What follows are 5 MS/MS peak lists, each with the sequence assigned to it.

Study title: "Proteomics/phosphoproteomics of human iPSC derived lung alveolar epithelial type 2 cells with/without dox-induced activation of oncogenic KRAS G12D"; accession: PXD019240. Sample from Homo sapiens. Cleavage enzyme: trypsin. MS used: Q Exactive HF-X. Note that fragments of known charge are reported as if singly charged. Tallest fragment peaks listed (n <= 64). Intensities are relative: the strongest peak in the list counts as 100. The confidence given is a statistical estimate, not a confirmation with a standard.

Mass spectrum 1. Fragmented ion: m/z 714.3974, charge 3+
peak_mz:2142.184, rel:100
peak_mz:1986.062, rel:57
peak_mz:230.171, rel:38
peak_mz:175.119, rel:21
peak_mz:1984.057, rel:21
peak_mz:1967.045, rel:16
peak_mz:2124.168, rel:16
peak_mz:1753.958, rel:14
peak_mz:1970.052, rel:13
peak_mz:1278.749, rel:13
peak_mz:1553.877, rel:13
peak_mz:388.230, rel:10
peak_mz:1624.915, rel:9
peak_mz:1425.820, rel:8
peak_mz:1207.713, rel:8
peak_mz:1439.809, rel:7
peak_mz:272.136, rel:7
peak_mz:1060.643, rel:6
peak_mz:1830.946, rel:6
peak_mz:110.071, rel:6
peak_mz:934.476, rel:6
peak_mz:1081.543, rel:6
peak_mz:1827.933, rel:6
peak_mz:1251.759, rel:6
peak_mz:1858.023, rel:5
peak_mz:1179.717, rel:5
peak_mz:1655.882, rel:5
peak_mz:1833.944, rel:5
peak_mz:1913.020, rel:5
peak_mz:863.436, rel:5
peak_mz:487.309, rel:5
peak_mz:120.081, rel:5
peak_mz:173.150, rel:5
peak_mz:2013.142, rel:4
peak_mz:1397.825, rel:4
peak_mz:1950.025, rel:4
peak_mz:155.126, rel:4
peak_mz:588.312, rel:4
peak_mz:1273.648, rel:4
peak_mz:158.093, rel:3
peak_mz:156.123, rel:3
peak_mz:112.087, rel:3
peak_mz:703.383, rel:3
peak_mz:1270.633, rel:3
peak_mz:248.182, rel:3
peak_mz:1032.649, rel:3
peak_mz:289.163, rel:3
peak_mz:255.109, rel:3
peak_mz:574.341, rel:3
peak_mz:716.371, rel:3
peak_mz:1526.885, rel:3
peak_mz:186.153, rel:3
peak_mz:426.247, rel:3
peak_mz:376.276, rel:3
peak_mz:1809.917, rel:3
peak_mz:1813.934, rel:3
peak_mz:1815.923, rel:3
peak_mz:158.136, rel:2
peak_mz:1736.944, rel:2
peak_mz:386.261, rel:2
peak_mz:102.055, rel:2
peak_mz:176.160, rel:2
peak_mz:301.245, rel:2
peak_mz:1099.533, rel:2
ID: EK[TMT6plex]SEK[TMT6plex]FAFQAEVNR
Probability correct: 99%
PTMs: a TMT 6/10/11-plex tag on K2 and a TMT 6/10/11-plex tag on K5
Matched intensity: 39%
Backbone bonds with an ion: 12 of 13
Residues whose order the peaks leave open: E1-K2
Peak labels: 102.055 [a1]; 112.087 [imm R-NH3]; 120.081 [imm F]; 158.093 [y1-NH3]; 175.119 [y1]; 230.171 [whole tag]; 272.136 [y2-NH3]; 289.163 [y2]; 388.230 [y3]; 487.309 [b2]; 574.341 [b3]; 588.312 [y5]; 703.383 [b4]; 716.371 [y6]; 863.436 [y7]; 934.476 [y8]; 1032.649 [a5]; 1060.643 [b5]; 1081.543 [y9]; 1179.717 [a6]; 1207.713 [b6]; 1278.749 [b7]; 1397.825 [a8]; 1425.820 [b8]; 1553.877 [b9]; 1624.915 [b10]; 1736.944 [b11-NH3]; 1753.958 [b11]

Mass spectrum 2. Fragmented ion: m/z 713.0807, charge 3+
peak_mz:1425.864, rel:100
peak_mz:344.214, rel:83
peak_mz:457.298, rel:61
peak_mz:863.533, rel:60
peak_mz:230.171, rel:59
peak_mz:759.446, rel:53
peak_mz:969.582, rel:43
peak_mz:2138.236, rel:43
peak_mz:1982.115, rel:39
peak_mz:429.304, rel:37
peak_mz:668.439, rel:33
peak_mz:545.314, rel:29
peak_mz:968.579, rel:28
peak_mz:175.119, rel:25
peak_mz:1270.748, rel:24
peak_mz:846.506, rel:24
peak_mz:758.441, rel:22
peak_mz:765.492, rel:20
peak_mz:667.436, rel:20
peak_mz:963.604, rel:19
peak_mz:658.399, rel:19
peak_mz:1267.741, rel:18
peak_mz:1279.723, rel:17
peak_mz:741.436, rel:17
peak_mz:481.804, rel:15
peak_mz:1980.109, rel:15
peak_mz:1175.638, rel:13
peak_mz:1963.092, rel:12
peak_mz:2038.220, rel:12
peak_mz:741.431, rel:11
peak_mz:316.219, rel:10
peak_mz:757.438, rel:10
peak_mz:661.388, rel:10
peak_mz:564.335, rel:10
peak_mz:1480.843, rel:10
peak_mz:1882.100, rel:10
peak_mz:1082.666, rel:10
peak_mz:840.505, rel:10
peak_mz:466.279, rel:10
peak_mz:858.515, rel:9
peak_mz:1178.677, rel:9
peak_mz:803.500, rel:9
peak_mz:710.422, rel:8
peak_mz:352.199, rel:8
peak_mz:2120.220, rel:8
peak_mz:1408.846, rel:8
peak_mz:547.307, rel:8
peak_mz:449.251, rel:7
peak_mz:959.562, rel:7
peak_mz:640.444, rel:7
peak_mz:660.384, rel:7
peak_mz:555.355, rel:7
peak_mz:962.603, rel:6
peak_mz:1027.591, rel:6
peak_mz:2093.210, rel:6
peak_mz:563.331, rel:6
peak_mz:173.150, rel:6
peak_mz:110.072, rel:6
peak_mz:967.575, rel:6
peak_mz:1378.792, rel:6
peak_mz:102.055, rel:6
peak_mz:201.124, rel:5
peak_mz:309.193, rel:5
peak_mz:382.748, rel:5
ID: [TMT6plex]-SK[Succinyl]ITVTSEVPFSK[TMT6plex]R
Probability correct: 90%
PTMs: a TMT 6/10/11-plex tag on the N-terminus, succinylation on K2 and a TMT 6/10/11-plex tag on K13
Matched intensity: 31%
Backbone bonds with an ion: 8 of 13
Residues whose order the peaks leave open: S1-K2, S7-E8, P10-K13
Peak labels: 102.055 [imm E]; 175.119 [y1]; 230.171 [whole tag]; 481.804 [y6 2+]; 545.314 [b2]; 658.399 [b3]; 741.436 [b4-H2O]; 759.446 [b4]; 840.505 [b5-H2O]; 846.506 [y5-NH3]; 858.515 [b5]; 863.533 [y5]; 959.562 [b6]; 962.603 [y6]; 1175.638 [b8]; 1178.677 [y8]; 1279.723 [y9]; 1378.792 [y10]

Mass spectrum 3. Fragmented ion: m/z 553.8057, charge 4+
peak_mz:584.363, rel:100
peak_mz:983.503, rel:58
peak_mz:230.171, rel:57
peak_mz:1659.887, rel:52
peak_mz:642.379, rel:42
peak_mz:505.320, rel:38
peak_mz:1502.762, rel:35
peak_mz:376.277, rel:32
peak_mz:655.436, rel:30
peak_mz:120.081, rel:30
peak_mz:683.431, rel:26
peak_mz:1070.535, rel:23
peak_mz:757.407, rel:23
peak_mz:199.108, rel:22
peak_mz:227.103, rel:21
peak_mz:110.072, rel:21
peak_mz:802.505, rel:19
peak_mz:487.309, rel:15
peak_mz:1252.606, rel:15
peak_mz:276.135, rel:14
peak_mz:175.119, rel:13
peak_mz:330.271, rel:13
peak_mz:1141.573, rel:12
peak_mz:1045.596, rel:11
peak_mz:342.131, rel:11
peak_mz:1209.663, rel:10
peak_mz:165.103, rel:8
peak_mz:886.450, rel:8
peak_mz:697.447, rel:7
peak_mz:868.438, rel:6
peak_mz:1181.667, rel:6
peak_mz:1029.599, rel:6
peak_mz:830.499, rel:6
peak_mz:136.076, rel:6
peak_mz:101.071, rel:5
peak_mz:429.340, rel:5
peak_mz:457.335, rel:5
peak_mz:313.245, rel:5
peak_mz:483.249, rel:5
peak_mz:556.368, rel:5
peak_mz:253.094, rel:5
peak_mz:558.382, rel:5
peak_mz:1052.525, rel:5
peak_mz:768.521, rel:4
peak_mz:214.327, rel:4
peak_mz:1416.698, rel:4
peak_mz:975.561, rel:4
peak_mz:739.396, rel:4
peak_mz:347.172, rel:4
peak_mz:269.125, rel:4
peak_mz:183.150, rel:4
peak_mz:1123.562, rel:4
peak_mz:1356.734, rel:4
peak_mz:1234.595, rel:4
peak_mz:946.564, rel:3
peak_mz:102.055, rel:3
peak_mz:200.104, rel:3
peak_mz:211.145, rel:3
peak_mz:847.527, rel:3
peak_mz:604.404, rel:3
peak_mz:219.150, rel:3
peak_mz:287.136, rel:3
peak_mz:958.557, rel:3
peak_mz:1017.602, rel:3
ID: IPEK[TMT6plex]VFQASPEDHEK[TMT6plex]
Probability correct: 99%
PTMs: a TMT 6/10/11-plex tag on K4 and a TMT 6/10/11-plex tag on K15
Matched intensity: 64%
Backbone bonds with an ion: 11 of 14
Residues whose order the peaks leave open: I1-P2, E3-K4, F6-Q7
Peak labels: 101.071 [imm Q]; 102.055 [imm E]; 110.072 [imm H]; 120.081 [imm F]; 183.150 [a2]; 211.145 [b2]; 230.171 [whole tag]; 269.125 [int(QAS-H2O)]; 287.136 [int(QAS)]; 342.131 [int(PED)]; 347.172 [int(FQA)]; 376.277 [y1]; 483.249 [y6-H2O 2+]; 487.309 [y2-H2O]; 505.320 [y2]; 584.363 [int(PEK[TMT6plex])]; 604.404 [int(K[TMT6plex]VF)]; 642.379 [y3]; 683.431 [int(PEK[TMT6plex]V)]; 697.447 [b4]; 739.396 [y4-H2O]; 757.407 [y4]; 830.499 [int(PEK[TMT6plex]VF)]; 868.438 [y5-H2O]; 886.450 [y5]; 958.557 [int(PEK[TMT6plex]VFQ)]; 983.503 [y6]; 1052.525 [y7-H2O]; 1070.535 [y7]; 1123.562 [y8-H2O]; 1141.573 [y8]; 1252.606 [y9-NH3]; 1416.698 [y10]

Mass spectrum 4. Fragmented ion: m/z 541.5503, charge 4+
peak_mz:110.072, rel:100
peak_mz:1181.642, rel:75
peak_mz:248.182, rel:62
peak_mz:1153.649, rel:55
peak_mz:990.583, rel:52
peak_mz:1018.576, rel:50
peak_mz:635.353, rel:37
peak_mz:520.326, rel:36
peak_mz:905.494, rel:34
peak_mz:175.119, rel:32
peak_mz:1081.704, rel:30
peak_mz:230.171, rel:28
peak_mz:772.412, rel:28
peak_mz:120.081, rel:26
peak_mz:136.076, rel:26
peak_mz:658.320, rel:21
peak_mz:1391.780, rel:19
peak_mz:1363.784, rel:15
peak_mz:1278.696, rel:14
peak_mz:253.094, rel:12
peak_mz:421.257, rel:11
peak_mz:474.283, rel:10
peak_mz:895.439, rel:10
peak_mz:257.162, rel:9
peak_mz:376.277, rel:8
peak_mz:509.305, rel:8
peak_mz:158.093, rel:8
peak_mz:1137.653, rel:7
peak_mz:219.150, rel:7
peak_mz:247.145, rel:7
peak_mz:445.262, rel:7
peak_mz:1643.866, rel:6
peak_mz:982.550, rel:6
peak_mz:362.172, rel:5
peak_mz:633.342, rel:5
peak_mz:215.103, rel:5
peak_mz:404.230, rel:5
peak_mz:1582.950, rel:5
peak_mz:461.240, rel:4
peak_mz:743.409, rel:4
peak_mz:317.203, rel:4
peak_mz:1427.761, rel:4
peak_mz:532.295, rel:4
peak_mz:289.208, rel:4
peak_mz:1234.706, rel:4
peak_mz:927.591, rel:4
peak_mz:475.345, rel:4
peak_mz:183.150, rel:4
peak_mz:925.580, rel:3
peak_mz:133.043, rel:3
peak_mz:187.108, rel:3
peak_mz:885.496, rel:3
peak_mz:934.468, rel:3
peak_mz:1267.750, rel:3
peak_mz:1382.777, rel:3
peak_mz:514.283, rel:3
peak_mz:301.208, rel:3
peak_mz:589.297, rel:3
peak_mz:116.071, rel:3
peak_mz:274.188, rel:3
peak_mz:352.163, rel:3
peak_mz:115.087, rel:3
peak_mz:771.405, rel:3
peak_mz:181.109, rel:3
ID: [TMT6plex]-SQSTFDIHK[TMT6plex]ADWIR at M+1
Probability correct: 98%
PTMs: a TMT 6/10/11-plex tag on the N-terminus and a TMT 6/10/11-plex tag on K9
Matched intensity: 27%
Backbone bonds with an ion: 9 of 13
Residues whose order the peaks leave open: I7-H8, K9-D11, W12-I13
Peak labels: 110.072 [imm H]; 120.081 [imm F]; 158.093 [y1-NH3]; 175.119 [y1]; 230.171 [whole tag]; 289.208 [a1]; 317.203 [b1]; 445.262 [b2]; 474.283 [y3]; 509.305 [y6 2+]; 514.283 [b3-H2O]; 532.295 [b3]; 633.342 [b4]; 743.409 [b9-NH3 2+]; 895.439 [b6]; 1267.750 [y8]; 1382.777 [y9]

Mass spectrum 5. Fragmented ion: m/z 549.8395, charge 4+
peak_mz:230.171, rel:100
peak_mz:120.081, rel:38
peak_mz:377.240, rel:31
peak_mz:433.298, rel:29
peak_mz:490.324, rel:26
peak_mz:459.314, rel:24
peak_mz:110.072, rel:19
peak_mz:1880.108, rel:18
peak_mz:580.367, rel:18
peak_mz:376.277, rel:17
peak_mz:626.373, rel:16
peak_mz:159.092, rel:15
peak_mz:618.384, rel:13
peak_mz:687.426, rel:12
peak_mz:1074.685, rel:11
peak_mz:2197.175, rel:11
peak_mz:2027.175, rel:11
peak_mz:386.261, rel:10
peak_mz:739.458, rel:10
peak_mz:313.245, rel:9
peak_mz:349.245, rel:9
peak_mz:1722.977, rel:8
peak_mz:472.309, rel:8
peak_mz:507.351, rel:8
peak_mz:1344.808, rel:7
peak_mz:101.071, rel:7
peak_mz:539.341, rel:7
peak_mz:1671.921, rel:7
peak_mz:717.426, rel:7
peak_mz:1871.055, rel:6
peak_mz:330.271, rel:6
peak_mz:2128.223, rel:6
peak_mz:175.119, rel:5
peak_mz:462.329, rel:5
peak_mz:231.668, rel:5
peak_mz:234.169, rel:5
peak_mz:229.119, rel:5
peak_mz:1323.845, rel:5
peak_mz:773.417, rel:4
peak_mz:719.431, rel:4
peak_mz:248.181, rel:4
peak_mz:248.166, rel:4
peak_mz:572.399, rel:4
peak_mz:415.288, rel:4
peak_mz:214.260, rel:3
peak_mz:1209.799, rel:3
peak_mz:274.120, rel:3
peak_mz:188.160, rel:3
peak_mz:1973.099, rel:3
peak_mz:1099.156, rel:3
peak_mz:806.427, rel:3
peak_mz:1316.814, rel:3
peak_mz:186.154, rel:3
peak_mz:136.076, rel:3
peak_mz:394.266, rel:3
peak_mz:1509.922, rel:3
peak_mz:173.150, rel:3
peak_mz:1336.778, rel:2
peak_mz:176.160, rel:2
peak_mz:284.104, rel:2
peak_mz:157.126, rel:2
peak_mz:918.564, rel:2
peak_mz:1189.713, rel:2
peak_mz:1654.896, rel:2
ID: TK[TMT6plex]IDWNK[TMT6plex]ILSYK[TMT6plex]
Probability correct: 99%
PTMs: a TMT 6/10/11-plex tag on K2, a TMT 6/10/11-plex tag on K7 and a TMT 6/10/11-plex tag on K12
Matched intensity: 36%
Backbone bonds with an ion: 10 of 11
Residues whose order the peaks leave open: T1-K2
Peak labels: 136.076 [imm Y]; 159.092 [imm W]; 230.171 [whole tag]; 376.277 [y1]; 459.314 [b2]; 539.341 [y2]; 572.399 [b3]; 626.373 [y3]; 687.426 [b4]; 739.458 [y4]; 1209.799 [y6]; 1316.814 [a7]; 1323.845 [y7]; 1344.808 [b7]; 1509.922 [y8]